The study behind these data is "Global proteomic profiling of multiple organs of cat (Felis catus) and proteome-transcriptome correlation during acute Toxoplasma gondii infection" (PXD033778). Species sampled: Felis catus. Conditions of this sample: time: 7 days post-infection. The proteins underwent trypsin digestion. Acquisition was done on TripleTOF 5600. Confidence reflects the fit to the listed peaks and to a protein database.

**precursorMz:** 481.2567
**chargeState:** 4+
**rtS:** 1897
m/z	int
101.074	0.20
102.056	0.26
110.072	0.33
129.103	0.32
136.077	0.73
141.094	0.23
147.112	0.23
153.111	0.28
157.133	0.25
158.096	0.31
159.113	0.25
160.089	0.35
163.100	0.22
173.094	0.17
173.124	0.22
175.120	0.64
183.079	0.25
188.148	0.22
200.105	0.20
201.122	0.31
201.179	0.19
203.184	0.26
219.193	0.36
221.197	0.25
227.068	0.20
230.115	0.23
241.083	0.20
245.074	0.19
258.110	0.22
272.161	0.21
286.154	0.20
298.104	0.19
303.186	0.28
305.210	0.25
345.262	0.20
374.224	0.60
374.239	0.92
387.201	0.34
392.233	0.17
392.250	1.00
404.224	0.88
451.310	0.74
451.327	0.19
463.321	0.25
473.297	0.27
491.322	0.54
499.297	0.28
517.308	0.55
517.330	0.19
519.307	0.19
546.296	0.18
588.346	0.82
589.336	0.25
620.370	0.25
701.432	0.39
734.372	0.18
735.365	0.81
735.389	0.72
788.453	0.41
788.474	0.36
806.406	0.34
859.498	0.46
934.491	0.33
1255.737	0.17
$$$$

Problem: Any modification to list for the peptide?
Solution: Yes, this peptide has an iTRAQ 8-plex tag on the N-terminus.

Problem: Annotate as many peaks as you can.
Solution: y1+ = 175.120 | y3+ = 404.224 | y4+ = 517.308 | y5+ = 588.346 | y6+ = 701.432 | y7+ = 788.453 | y8+ = 859.498 | b1+ = 392.250 | b2+ = 491.322 | b4+ = 735.389 | b5+ = 806.406 | b6+ = 934.491 | y2-NH3+ = 286.154 | y3-NH3+ = 387.201 | y4-H2O+ = 499.297 | b2-H2O+ = 473.297 | a2+ = 463.321 | internal-ASL = 272.161 | imm E = 102.056

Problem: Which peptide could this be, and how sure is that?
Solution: [iTRAQ8plex]-SVEDAQEASLALTQR
Assignment confidence: 99%

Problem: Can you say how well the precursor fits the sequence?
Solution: From the calculated m/z, 481.2588, an error of -4.3 ppm follows.